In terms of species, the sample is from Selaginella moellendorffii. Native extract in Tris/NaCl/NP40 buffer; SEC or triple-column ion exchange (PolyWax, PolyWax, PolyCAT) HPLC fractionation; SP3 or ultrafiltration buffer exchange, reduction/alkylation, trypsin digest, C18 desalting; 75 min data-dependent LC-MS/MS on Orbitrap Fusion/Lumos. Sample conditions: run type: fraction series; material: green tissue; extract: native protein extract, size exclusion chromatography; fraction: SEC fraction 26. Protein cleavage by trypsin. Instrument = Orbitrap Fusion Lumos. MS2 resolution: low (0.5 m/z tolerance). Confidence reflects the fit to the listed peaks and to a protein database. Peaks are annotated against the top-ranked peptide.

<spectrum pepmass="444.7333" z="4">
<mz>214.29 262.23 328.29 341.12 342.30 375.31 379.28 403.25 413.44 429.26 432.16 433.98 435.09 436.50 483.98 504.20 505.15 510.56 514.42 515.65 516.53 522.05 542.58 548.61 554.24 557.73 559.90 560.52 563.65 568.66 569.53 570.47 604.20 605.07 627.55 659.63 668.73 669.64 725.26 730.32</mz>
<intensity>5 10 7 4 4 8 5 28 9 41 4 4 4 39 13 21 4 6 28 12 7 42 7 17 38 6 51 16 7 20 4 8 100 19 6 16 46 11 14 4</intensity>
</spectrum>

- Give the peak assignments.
  504.20 = y8^2 | 568.66 = y9^2 +E | 604.20 = y10^2 +A | 403.25 = y10^3 | 668.73 = y11^2 +E | 725.26 = y12^2 +I | 483.98 = y12^3 | 522.05 = y13^3 +N | 559.90 = y14^3 +N | 214.29 = b2 +VN | 328.29 = b3 +N | 570.47 = b5 or b10-H2O^2

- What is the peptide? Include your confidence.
  VNNIEAEIHHLDLMK (highly likely)